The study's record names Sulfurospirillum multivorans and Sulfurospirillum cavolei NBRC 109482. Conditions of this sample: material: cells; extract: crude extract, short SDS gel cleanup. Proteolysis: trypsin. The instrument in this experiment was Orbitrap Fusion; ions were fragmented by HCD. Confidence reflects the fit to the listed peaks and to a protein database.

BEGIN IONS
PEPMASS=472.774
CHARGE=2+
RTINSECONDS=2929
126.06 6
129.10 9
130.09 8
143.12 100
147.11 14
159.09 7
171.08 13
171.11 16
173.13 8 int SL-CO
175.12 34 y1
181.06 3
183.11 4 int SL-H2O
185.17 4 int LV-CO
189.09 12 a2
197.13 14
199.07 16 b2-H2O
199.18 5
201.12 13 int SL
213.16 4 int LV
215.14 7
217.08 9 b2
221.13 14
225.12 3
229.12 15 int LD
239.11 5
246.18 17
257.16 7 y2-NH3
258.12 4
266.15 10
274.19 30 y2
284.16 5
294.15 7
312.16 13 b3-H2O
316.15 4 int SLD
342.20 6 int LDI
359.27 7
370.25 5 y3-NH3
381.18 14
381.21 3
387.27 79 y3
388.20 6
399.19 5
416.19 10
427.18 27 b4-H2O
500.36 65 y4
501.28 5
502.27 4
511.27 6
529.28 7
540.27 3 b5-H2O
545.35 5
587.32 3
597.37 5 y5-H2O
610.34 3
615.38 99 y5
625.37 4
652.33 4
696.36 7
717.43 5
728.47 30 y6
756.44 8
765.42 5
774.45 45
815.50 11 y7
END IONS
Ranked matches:
1) ESLDILVR, near certain
Modifications: none; Calculated mass: 943.5338 Da; Source protein: Rotamase_2 superfamily protein (SMUL_3160, A0AA86AP65); Taxon: Sulfurospirillum multivorans; Observed mass: 943.533 Da; Order taken from the database: none